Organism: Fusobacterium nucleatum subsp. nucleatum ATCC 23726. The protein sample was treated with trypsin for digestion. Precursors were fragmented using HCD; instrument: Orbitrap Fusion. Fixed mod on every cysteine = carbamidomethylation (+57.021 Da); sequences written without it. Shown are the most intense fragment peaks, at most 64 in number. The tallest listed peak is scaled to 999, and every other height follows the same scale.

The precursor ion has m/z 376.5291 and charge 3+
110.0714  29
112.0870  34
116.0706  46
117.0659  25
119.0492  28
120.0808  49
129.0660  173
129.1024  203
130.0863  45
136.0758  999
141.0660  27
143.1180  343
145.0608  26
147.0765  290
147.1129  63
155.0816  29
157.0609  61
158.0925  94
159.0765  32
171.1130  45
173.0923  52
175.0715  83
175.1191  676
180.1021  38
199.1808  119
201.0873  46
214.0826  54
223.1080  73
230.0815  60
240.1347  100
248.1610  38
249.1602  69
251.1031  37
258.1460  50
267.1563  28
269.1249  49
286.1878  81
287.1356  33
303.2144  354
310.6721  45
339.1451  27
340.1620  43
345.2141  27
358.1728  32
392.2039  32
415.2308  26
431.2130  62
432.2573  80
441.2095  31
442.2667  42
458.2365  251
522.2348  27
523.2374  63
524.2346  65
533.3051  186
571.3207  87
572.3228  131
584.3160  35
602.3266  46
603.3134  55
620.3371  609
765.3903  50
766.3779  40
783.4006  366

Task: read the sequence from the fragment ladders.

Precursor at m/z 376.5291 and 3+, hence neutral mass 1126.565 Da.

y ladder, read from the C-terminal end, beginning with water plus a proton (19.018):
y1 175.1191: +156.1013 = R
y2 303.2144: +128.0953 = K
y3 432.2573: +129.0429 = E
y4 533.3051: +101.0478 = T
y5 620.3371: +87.0320 = S
y6 783.4006: +163.0635 = Y
Last y ion to whole peptide (MH+): 344.17 = residues not identified by this step

Reading, N- to C-terminus: [gap 344.17]YSTEKR (unresolved stretches are given as masses).

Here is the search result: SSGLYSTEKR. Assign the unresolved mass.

344.17 = SSGL (calculated 344.170)
Peptide mass: 1126.562 Da (calculated).

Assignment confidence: 99%
Fragment matches: 112.0870 is imm(R-NH3); 117.0659 is internal-SG-CO; 136.0758 is imm(Y); 143.1180 is internal-GL-CO; 145.0608 is internal-SG; 147.0765 is a2+; 157.0609 is b2-H2O+; 158.0925 is y1-NH3+; 171.1130 is internal-GL; 175.0715 is b2+; 175.1191 is y1+; 214.0826 is b3-H2O+; 223.1080 is internal-YS-CO; 240.1347 is internal-EK-H2O; 251.1031 is internal-YS; 258.1460 is internal-EK; 267.1563 is y4++; 286.1878 is y2-NH3+; 303.2144 is y2+; 310.6721 is y5++; 392.2039 is y6++; 415.2308 is y3-NH3+; 432.2573 is y3+; 533.3051 is y4+; 602.3266 is y5-H2O+; 603.3134 is y5-NH3+; 620.3371 is y5+; 765.3903 is y6-H2O+; 766.3779 is y6-NH3+; 783.4006 is y6+